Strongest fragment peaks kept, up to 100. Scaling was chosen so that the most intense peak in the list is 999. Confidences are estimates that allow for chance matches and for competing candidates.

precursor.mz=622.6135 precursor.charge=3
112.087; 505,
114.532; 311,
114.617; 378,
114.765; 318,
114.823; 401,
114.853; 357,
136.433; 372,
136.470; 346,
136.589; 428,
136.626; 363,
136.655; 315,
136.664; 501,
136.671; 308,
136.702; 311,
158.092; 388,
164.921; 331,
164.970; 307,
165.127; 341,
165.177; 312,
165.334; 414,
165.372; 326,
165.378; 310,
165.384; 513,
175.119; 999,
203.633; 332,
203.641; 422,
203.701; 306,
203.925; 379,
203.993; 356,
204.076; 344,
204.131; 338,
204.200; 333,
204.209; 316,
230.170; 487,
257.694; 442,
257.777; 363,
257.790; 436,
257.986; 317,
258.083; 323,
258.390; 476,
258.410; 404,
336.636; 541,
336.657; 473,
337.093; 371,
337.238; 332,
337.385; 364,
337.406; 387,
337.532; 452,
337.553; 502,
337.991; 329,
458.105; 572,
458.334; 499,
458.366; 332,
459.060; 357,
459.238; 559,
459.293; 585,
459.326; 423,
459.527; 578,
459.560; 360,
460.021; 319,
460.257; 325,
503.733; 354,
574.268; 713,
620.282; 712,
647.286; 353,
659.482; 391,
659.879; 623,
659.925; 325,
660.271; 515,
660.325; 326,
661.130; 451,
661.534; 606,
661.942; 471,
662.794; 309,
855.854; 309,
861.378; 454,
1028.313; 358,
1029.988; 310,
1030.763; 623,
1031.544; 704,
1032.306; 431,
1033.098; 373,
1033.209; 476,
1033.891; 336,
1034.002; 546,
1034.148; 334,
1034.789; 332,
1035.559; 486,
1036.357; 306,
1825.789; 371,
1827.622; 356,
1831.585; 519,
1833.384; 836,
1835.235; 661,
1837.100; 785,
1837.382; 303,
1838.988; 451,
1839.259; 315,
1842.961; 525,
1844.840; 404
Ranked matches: {"[TMT6plex]-NDDTADRDNPSTC[Carbamidomethyl]R": "strong, 90%"}
Modified residues: a TMT 6/10/11-plex tag on the N-terminus and carbamidomethylation on C13
Calculated mass: 1864.8173 Da
Precursor error: +0.8 ppm
Matched intensity: 11%
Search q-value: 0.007
From protein: UDP-N-acetylhexosamine pyrophosphorylase-like protein 1 (Uap1l1, Q3TW96)
Position in protein: 411-424
Species: Mus musculus
Peak annotations: 112.087 -> immonium R-NH3 | 158.092 -> y1-NH3 | 175.119 -> y1 | 230.170 -> cleaved tag | 459.238 -> b2 | 574.268 -> b3 | 620.282 -> y5 | 861.378 -> b6

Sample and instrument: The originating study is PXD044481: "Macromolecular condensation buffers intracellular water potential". Organism: Mus musculus. Proteins were digested with trypsin. Spectra from Q Exactive, fragmentation method HCD.